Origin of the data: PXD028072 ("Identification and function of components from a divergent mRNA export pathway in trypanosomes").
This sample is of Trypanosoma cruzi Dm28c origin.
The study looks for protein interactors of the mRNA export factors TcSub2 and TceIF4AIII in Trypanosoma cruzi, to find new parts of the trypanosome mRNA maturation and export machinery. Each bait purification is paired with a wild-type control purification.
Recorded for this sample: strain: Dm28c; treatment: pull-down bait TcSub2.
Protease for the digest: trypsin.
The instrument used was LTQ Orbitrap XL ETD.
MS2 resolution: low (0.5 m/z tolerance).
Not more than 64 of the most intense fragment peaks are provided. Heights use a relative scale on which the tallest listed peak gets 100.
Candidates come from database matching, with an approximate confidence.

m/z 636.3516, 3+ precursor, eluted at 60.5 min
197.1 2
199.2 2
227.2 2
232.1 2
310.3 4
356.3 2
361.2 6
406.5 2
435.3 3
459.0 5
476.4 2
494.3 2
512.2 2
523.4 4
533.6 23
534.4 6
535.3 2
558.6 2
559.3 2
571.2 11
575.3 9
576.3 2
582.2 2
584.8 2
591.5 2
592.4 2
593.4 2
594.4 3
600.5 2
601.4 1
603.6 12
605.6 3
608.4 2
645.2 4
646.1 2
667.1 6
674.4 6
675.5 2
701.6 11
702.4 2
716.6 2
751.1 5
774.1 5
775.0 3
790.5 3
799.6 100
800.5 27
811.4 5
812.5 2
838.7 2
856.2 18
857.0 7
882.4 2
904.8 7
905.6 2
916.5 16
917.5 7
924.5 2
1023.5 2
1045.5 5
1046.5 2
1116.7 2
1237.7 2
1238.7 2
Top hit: VPLPVLTAAYAHVVDEGR 99%
Formula: C87H139N23O25
Theoretical neutral mass: 1906.0312 Da
Precursor mass error: +0.9 ppm
Cleavages seen: 15 of 17
Protein match: COP9 signalosome complex subunit 12 (TCDM_04771, V5BKA5)
Marked peaks:
799.6: y15++
533.6: y15+++
856.2: y16++
603.6: y17+++
571.2: y16+++
701.6: y13++
575.3: y5
904.8: y17++
674.4: y6
667.1: b13++
361.2: y3
751.1: y14++
774.1: b15++
811.4: y7
1045.5: y9
310.3: b3
523.4: y9++
594.4: y11++
790.5: y15-H2O++
882.4: y8
1046.5: y9 M+1
675.5: y6 M+1
608.4: b12-H2O++
838.7: b16++
476.4: y4
576.3: y5 M+1
812.5: y7 M+1
1116.7: y10